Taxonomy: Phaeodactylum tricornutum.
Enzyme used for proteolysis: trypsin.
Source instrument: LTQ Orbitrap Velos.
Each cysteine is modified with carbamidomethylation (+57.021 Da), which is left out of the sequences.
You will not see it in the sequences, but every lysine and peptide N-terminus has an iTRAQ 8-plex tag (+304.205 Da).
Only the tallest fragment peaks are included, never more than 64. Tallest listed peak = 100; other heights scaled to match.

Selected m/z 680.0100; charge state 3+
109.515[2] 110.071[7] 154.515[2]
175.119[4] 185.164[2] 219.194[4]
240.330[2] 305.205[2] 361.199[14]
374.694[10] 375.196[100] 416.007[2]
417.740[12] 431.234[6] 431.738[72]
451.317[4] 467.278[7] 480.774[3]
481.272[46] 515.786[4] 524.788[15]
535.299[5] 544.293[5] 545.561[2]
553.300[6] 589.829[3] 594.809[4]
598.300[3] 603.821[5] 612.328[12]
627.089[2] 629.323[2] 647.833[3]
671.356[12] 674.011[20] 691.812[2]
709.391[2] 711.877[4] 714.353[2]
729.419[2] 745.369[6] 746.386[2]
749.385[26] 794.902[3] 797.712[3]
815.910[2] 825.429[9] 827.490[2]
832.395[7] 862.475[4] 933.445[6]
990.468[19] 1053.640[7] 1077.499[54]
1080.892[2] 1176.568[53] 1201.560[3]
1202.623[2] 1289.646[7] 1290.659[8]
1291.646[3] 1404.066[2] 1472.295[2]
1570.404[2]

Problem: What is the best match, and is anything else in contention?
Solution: {"SYGHIVSGTSFFFER": "90%"}

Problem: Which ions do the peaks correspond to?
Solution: 375.196 (b4²⁺); 431.738 (b5²⁺); 1077.499 (y9); 1176.568 (y10); 481.272 (b6²⁺); 749.385 (b4); 674.011 (parent-H2O³⁺); 990.468 (y8); 524.788 (b7²⁺); 612.328 (b3); 1290.659 (y11+i); 110.071 (immonium H); 1289.646 (y11); 832.395 (y6); 745.369 (y5); 553.300 (b8²⁺); 933.445 (y7); 544.293 (b8-H2O²⁺); 603.821 (b9²⁺); 594.809 (b9-H2O²⁺); 515.786 (b7-H2O²⁺); 175.119 (y1); 711.877 (b11-H2O²⁺); 862.475 (b5); 598.300 (y4)

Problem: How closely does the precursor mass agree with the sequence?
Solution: We calculate m/z 680.0160, so the error is -8.9 ppm.

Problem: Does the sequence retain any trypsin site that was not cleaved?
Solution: No missed cleavages.

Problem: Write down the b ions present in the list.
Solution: b3, b4, b5, b6, b7, b8 and b9.